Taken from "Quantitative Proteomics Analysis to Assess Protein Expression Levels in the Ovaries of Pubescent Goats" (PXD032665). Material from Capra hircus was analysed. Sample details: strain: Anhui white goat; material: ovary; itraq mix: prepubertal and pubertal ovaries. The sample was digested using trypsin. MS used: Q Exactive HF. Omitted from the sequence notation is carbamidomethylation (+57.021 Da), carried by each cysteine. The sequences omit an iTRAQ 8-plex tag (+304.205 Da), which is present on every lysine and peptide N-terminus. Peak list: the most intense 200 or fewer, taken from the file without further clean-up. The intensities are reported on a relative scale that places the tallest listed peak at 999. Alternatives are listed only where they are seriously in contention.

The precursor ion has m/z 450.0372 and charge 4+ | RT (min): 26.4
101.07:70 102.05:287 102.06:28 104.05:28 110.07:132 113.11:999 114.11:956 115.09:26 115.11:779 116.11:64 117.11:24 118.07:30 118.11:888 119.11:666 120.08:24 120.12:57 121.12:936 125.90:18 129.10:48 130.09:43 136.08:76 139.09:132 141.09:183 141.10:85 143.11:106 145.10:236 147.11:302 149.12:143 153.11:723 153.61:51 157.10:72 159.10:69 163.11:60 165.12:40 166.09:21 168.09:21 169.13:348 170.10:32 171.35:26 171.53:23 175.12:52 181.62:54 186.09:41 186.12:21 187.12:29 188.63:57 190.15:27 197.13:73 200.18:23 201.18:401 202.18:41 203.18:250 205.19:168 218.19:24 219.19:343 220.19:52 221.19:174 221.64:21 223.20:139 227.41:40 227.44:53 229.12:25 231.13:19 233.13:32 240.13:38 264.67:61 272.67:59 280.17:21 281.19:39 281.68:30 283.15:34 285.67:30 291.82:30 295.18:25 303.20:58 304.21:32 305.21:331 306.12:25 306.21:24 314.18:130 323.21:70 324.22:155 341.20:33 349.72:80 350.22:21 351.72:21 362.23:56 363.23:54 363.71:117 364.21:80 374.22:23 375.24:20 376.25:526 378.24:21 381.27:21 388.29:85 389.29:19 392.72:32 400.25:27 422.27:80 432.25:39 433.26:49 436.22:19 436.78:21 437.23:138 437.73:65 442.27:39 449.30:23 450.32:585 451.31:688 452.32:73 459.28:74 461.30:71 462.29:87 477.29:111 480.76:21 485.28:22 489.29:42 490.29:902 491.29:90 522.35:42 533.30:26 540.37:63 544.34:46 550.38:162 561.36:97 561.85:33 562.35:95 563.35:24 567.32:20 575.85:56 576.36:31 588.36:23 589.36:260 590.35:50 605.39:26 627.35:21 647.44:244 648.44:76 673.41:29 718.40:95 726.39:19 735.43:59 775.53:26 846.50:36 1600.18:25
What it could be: {"ANVEKPVK": "99%"}
Modified residues: only the fixed ones
Share of listed intensity explained: 48%
Cleavages seen: 6 of 7
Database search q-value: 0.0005
Assignments:
102.05 imm E
113.11 reporter ion
114.11 reporter ion
115.11 reporter ion
116.11 reporter ion
117.11 reporter ion
118.11 reporter ion
119.11 reporter ion
120.12 reporter ion
121.12 reporter ion
305.21 tag ion
306.21 tag ion 13C
324.22 y3++
376.25 b1
462.29 a2
490.29 b2
540.37 y4++
550.38 y2
561.36 a3
575.85 b5++
576.36 b5++ 13C
589.36 b3
647.44 y3
648.44 y3 13C
718.40 b4